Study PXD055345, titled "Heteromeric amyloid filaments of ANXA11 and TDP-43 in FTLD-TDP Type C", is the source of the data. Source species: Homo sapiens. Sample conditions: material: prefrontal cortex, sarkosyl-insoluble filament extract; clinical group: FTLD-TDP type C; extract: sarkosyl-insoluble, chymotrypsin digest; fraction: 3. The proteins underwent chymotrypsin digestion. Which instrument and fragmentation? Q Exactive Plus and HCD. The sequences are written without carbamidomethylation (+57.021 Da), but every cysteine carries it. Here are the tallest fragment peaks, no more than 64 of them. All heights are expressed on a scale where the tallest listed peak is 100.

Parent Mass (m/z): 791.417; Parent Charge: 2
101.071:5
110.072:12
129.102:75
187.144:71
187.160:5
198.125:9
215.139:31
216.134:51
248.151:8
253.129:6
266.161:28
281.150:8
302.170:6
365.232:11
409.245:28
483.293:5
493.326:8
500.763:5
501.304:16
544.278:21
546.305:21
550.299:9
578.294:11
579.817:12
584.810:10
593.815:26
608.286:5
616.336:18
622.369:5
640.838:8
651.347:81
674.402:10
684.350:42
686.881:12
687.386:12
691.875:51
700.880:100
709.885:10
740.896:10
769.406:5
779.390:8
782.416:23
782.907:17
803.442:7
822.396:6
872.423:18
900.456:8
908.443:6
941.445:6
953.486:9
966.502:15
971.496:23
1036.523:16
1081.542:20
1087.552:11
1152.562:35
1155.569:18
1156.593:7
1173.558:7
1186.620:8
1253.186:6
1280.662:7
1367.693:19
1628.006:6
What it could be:
1. TLSKADYEKHKVY [0.99]
Explained intensity: 71%; Bonds covered: 12 of 12; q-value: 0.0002; Precursor neutral mass: 1580.819 Da
Peak assignments: imm H = 110.072, a2 = 187.144, SK-H2O internal = 198.125, b2 = 215.139, SK internal = 216.134, KH internal = 266.161, y2 = 281.150, b3 = 302.170, HKV internal = 365.232, y3 = 409.245, b5-H2O = 483.293, KHKV internal = 493.326, b5 = 501.304, y4 = 546.305, b10-H2O++ = 578.294, b6 = 616.336, y10++ = 640.838, b11++ = 651.347, y5 = 674.402, y11++ = 684.350, b12-H2O++ = 691.875, b12++ = 700.880, y12++ = 740.896, b7 = 779.390, precursor-H2O++ = 782.416, precursor-NH3++ = 782.907, y6 = 803.442, b8 = 908.443, y7 = 966.502, b9 = 1036.523, y8 = 1081.542, y9 = 1152.562, b10-H2O = 1155.569, y10 = 1280.662, y11 = 1367.693